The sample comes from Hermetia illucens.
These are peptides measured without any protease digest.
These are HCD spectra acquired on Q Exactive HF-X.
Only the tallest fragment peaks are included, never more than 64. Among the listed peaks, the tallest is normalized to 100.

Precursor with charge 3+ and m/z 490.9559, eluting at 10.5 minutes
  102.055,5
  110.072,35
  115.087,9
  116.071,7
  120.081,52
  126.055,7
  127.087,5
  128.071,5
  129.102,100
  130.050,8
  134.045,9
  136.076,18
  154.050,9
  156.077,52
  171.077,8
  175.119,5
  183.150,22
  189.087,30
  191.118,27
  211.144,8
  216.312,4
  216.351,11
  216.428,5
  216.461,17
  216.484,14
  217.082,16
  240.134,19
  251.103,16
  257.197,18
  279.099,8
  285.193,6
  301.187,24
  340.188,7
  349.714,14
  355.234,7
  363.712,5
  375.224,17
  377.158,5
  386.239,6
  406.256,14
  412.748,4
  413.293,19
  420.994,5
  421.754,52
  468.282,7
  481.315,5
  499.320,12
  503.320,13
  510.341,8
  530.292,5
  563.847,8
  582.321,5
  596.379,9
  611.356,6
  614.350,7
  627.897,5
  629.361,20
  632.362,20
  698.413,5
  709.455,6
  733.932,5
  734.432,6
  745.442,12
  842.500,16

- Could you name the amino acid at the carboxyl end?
  Aspartate, i.e. D.

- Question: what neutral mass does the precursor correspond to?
  1469.846 Da [(m/z − 1.00728) × 3].

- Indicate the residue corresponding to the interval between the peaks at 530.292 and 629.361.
  A residue mass of 99.068, that of valine (V), matches the observed gap of 99.069.

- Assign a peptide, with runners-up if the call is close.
  SEKKGVPLEKKLD
Assignment confidence: 99%

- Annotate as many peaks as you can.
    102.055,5 immonium E
  110.072,35 n/a
  115.087,9 n/a
  116.071,7 n/a
  120.081,52 n/a
  126.055,7 n/a
  127.087,5 n/a
  128.071,5 n/a
  129.102,100 n/a
  130.050,8 n/a
  134.045,9 y1
  136.076,18 n/a
  154.050,9 n/a
  156.077,52 n/a
  171.077,8 n/a
  175.119,5 n/a
  183.150,22 n/a
  189.087,30 a2
  191.118,27 n/a
  211.144,8 n/a
  216.312,4 n/a
  216.351,11 n/a
  216.428,5 n/a
  216.461,17 n/a
  216.484,14 n/a
  217.082,16 b2
  240.134,19 n/a
  251.103,16 n/a
  257.197,18 n/a
  279.099,8 n/a
  285.193,6 int(KGV)
  301.187,24 n/a
  340.188,7 int(PLE)
  349.714,14 n/a
  355.234,7 n/a
  363.712,5 b7²⁺
  375.224,17 y3
  377.158,5 n/a
  386.239,6 int(EKK)
  406.256,14 n/a
  412.748,4 y7-H2O²⁺
  413.293,19 n/a
  420.994,5 n/a
  421.754,52 y7²⁺
  468.282,7 int(PLEK)
  481.315,5 n/a
  499.320,12 n/a
  503.320,13 y4
  510.341,8 n/a
  530.292,5 b5
  563.847,8 y10²⁺
  582.321,5 n/a
  596.379,9 int(PLEKK)
  611.356,6 b6-H2O
  614.350,7 y5-H2O
  627.897,5 y11²⁺
  629.361,20 b6
  632.362,20 y5
  698.413,5 n/a
  709.455,6 n/a
  733.932,5 n/a
  734.432,6 n/a
  745.442,12 y6
  842.500,16 y7

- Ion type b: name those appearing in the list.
  b2, b5, b6 and b7.

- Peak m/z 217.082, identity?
  You are looking at b2 at m/z 217.082, which corresponds to the first 2 residues (SE), charge 1+.

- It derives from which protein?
  Uncharacterized protein (HERILL_LOCUS8358, A0A7R8URQ8), residues 18 to 30.